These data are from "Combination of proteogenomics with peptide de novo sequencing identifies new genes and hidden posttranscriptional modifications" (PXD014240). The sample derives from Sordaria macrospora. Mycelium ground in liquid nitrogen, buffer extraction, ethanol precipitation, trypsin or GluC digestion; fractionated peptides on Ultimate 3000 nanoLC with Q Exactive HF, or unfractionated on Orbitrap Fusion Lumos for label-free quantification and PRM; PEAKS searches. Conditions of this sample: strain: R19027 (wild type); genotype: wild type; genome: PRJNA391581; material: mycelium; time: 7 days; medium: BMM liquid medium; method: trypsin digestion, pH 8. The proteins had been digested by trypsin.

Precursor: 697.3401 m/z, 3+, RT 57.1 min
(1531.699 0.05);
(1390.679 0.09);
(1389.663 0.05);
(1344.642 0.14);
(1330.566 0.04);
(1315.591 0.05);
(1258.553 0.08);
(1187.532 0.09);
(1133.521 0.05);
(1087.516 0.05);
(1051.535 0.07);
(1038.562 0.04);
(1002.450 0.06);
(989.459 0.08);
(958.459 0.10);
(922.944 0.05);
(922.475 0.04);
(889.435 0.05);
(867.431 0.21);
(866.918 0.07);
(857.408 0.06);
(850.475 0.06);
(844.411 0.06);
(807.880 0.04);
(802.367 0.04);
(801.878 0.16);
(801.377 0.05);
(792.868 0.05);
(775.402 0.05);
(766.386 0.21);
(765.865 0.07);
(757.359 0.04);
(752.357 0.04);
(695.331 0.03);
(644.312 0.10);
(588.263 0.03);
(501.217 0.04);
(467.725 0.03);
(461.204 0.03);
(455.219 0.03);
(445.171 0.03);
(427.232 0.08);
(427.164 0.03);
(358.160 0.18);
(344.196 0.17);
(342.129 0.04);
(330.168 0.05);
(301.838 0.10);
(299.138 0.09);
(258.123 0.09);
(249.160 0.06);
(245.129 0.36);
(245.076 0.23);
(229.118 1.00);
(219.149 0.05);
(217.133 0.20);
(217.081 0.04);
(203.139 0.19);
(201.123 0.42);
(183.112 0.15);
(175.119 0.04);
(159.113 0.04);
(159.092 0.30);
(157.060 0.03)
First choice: IDEPFVKENENKEEWAL
ID confidence: 90%
Elemental formula: C94H140N22O32; Precursor mass error: -0.9 ppm; Bond coverage: 7 of 16; Taxon: Sordaria macrospora; Measured neutral mass: 2088.998 Da; Order taken from the database: I1-D2, F5-V6, K7-E10, K12-W15, A16-L17
Peak labels:
(1531.699 0.05) [?];
(1390.679 0.09) [?];
(1389.663 0.05) [y11];
(1344.642 0.14) [?];
(1330.566 0.04) [?];
(1315.591 0.05) [b11];
(1258.553 0.08) [?];
(1187.532 0.09) [?];
(1133.521 0.05) [?];
(1087.516 0.05) [?];
(1051.535 0.07) [?];
(1038.562 0.04) [?];
(1002.450 0.06) [?];
(989.459 0.08) [?];
(958.459 0.10) [?];
(922.944 0.05) [y15-NH3(2+)];
(922.475 0.04) [?];
(889.435 0.05) [y7];
(867.431 0.21) [?];
(866.918 0.07) [y14(2+)];
(857.408 0.06) [?];
(850.475 0.06) [?];
(844.411 0.06) [?];
(807.880 0.04) [?];
(802.367 0.04) [?];
(801.878 0.16) [?];
(801.377 0.05) [?];
(792.868 0.05) [?];
(775.402 0.05) [y6];
(766.386 0.21) [?];
(765.865 0.07) [?];
(757.359 0.04) [?];
(752.357 0.04) [?];
(695.331 0.03) [y11(2+)];
(644.312 0.10) [?];
(588.263 0.03) [?];
(501.217 0.04) [?];
(467.725 0.03) [?];
(461.204 0.03) [?];
(455.219 0.03) [b4];
(445.171 0.03) [EEW internal];
(427.232 0.08) [?];
(427.164 0.03) [EEW-H2O internal];
(358.160 0.18) [b3];
(344.196 0.17) [PFV internal];
(342.129 0.04) [DEP internal];
(330.168 0.05) [a3];
(301.838 0.10) [?];
(299.138 0.09) [?];
(258.123 0.09) [?];
(249.160 0.06) [?];
(245.129 0.36) [?];
(245.076 0.23) [?];
(229.118 1.00) [b2];
(219.149 0.05) [?];
(217.133 0.20) [?];
(217.081 0.04) [?];
(203.139 0.19) [y2];
(201.123 0.42) [a2];
(183.112 0.15) [?];
(175.119 0.04) [?];
(159.113 0.04) [?];
(159.092 0.30) [W immonium];
(157.060 0.03) [?]